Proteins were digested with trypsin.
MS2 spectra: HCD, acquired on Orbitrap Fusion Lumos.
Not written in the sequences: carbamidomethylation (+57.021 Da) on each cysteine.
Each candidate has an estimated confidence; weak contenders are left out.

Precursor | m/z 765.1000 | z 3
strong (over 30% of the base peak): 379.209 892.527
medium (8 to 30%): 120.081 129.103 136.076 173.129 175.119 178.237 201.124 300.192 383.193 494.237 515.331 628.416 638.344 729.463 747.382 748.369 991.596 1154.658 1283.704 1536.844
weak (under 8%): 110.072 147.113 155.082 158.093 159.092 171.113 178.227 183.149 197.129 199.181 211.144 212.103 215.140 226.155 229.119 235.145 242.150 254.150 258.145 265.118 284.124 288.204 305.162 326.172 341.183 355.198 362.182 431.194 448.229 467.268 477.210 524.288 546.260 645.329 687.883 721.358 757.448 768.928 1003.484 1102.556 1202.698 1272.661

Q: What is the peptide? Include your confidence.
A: SIVVSGLTPGVEYVYTIQVLR
Confidence: 0.99

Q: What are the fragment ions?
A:
| m/z | ion |
|---|---|
| 136.076 | imm. Y |
| 155.082 | internal PG |
| 158.093 | y_1-NH3 |
| 171.113 | internal GL |
| 173.129 | a_2 |
| 175.119 | y_1 |
| 197.129 | internal LT-H2O |
| 201.124 | b_2 |
| 215.140 | internal LT |
| 229.119 | internal VE |
| 242.150 | internal IQ |
| 254.150 | internal PGV |
| 258.145 | internal SGL |
| 265.118 | internal YT |
| 288.204 | y_2 |
| 300.192 | b_3 |
| 355.198 | internal TPGV |
| 383.193 | internal PGVE |
| 515.331 | y_4 |
| 546.260 | internal PGVEY |
| 628.416 | y_5 |
| 645.329 | internal PGVEYV |
| 729.463 | y_6 |
| 757.448 | b_8 |
| 768.928 | y_13^2 |
| 892.527 | y_7 |
| 991.596 | y_8 |
| 1154.658 | y_9 |
| 1283.704 | y_10 |
| 1536.844 | y_13 |